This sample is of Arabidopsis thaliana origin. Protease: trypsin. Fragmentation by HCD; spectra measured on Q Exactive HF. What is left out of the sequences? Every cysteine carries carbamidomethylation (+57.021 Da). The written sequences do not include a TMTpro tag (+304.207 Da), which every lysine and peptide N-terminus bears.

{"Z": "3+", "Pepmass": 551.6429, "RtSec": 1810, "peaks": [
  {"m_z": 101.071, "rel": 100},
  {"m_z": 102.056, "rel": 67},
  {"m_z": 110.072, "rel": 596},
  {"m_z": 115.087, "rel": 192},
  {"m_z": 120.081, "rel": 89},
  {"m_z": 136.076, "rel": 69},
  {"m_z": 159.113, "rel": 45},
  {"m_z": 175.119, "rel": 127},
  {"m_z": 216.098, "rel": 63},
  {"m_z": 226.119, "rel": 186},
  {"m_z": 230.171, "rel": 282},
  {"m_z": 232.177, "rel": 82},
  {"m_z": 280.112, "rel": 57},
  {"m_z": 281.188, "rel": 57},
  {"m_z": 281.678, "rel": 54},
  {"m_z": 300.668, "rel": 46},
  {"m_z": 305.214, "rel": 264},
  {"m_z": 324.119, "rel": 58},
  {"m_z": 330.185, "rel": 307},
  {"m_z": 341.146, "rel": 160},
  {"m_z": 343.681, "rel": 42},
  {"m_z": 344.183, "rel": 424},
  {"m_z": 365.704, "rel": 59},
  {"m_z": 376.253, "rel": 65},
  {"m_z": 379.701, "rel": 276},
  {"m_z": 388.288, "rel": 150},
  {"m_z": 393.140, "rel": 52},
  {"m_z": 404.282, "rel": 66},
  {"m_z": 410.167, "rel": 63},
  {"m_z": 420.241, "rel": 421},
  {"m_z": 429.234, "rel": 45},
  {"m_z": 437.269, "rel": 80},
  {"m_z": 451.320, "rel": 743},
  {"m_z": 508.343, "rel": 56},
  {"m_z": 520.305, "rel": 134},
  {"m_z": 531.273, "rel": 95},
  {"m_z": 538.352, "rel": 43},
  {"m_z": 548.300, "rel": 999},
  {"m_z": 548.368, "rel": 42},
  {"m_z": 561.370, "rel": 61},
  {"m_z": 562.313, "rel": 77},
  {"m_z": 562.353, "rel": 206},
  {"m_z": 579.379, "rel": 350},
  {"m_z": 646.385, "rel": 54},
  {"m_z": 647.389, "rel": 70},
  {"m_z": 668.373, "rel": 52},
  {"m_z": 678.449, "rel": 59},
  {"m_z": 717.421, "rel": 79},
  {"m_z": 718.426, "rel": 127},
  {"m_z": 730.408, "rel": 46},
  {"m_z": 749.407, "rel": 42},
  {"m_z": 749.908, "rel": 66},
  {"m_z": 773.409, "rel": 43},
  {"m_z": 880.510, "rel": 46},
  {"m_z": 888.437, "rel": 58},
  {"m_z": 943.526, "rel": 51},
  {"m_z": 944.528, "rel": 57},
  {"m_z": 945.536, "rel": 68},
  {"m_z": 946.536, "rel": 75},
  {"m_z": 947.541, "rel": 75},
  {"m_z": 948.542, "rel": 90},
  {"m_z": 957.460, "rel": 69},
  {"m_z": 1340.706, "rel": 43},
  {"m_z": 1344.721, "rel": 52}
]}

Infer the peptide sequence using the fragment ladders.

Converting the precursor at m/z 551.6429 (3+) to neutral mass gives 1651.907 Da.

Beginning at water plus a proton (19.018), read the y ions from the C-terminus:
y1 451.320: +432.302 = K(+304.21)
y2 579.379: +128.059 = Q
y3 678.449: +99.070 = V
y5 880.510: +202.061 = a gap that fits A + M, or D + S (order open)
How far from the last y ion to MH+? 772.40 = an open gap

b ladder, starting at 1.007 for a proton, read from the N-terminus:
b1 420.241: +419.234 = D with the terminal +304.21
b2 548.300: +128.059 = Q
b4 773.409: +225.109 = a gap that fits P + Q (order open)
b5 888.437: +115.028 = D

The complement of y 678.449 lies 87.04 from b 888.437: S

What the steps support is DQ(225.109 Da)DSVQK; they leave the rest open.

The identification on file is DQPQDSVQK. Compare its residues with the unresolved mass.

The gap of 225.109 is PQ, calculated 225.111.
The peptide's calculated mass is 1651.903 Da.

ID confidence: almost certain, 99%
Fragment annotation: imm(Q) = 101.071 | y2-NH3++ = 281.678 | tag ion = 305.214 | internal PQD = 341.146 | b1 = 420.241 | y1 = 451.320 | a2 = 520.305 | b2-NH3 = 531.273 | b2 = 548.300 | y2-H2O = 561.370 | y2-NH3 = 562.353 | y2 = 579.379 | y3 = 678.449 | b4 = 773.409 | y5 = 880.510 | b5 = 888.437 | b6-H2O = 957.460